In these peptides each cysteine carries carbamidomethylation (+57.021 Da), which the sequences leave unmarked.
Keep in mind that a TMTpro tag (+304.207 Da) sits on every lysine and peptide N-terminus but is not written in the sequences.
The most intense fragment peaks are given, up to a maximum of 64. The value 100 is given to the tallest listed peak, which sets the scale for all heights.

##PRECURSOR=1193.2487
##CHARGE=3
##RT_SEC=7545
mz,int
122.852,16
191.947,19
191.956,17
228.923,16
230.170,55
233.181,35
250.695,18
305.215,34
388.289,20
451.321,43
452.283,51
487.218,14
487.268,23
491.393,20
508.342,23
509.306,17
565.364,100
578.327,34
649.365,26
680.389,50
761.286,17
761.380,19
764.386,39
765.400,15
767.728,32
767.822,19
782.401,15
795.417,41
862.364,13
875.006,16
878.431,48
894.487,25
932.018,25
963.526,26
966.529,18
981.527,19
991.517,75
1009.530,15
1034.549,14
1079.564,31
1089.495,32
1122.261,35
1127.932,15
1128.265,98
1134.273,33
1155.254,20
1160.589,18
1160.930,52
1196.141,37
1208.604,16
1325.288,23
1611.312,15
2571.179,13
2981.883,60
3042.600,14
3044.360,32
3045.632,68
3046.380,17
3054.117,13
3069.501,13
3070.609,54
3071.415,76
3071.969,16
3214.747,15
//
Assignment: FGS[+79.9663]ADNIPNLKDS[+79.9663]LEEGQVDDGGK
Confidence: 99%
Formula: C129[13C]21H242N32[15N]6O57P2 | Calculated monoisotopic mass: 3576.7208 Da | Protein: Transmembrane and coiled-coil domains protein 1 (Tmcc1, Q69ZZ6) | Location: 376-399 | Precursor neutral mass: 3576.724 Da | Residues whose order the peaks leave open: S3-D5, N6-I7, P8-E15, G17-Q18
What each peak is: 451.321 [y1] | 508.342 [y2] | 565.364 [y3] | 680.389 [y4] | 795.417 [y5] | 894.487 [y6] | 1079.564 [y8] | 1208.604 [y9] | 452.283 [b1] | 509.306 [b2] | 862.364 [b5] | 1089.495 [b7] | 1196.141 [y17-H3PO4^2] | 578.327 [b3-H3PO4] | 649.365 [b4-H3PO4] | 764.386 [b5-H3PO4] | 878.431 [b6-H3PO4] | 991.517 [b7-H3PO4] | 932.018 [b12-H3PO4^2] | 1160.589 [p-H3PO4^3] | 305.215 [cleaved tag] | 1160.930 [p-H3PO4^3 M+1]

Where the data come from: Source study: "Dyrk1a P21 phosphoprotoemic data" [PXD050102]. The sample was prepared from Mus musculus. Conditions of this sample: material: whole brain; time: postnatal day 21; extract: phosphopeptide immunoaffinity enrichment. The enzyme used for digestion was trypsin. Instrument: Orbitrap Fusion, HCD.